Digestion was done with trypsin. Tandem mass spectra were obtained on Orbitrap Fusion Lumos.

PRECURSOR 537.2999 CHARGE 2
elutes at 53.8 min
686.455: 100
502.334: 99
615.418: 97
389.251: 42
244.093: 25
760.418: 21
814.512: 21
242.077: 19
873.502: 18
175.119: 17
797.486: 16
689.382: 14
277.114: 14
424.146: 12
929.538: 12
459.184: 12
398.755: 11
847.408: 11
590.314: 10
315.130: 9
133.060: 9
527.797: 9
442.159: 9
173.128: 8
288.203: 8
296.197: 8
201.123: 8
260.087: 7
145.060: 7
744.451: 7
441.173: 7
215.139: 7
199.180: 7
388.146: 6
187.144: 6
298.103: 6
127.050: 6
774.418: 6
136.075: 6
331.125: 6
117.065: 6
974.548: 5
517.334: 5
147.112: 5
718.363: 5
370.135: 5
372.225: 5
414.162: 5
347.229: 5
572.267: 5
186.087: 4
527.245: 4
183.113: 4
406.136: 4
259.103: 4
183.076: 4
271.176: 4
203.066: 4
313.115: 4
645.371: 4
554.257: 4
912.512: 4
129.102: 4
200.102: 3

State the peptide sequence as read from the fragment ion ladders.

Given a precursor m/z of 537.2999 and a charge of 2+, the neutral mass equals 1072.585 Da.

Here is the y series, read from the C-terminus and starting from water plus a proton (19.018):
y1 175.119: +156.101 = R
y2 288.203: +113.084 = L/I
y3 389.251: +101.048 = T
y4 502.334: +113.083 = L/I
y5 615.418: +113.084 = L/I
y6 686.455: +71.037 = A
y7 814.512: +128.057 = Q
y8 929.538: +115.026 = D
MH+ exceeds the last y ion by 144.05, corresponding to tentatively G + S, order unknown

For the b series, read from the N-terminus and start from a proton (1.007):
b2 145.060: +144.053 = tentatively G + S, order unknown
b3 260.087: +115.027 = D
b4 388.146: +128.059 = Q
b5 459.184: +71.038 = A
b6 572.267: +113.083 = L/I

Partial sequence: [144.053]DQALLTLR. I and L are not distinguished.

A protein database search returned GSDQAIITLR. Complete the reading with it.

Gap 144.053 -> GS (144.053)
The whole peptide comes to 1072.588 Da, against 1072.585 measured.

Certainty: 99%
Ion assignments:
y6	686.455
y4	502.334
y5	615.418
y3	389.251
internal DQ	244.093
y7	814.512
b3-H2O	242.077
y1	175.119
y7-NH3	797.486
y8	929.538
b5	459.184
y7-H2O++	398.755
internal DQA	315.130
b5-NH3	442.159
y2	288.203
b3	260.087
b2	145.060
b5-H2O	441.173
internal IT	215.139
b4	388.146
internal IT-CO	187.144
b2-H2O	127.050
internal SDQ	331.125
a2	117.065
b4-H2O	370.135
y3-NH3	372.225
b6	572.267
y2-NH3	271.176
internal SD	203.066
internal SDQ-H2O	313.115
b6-H2O	554.257
y8-NH3	912.512
internal QA	200.102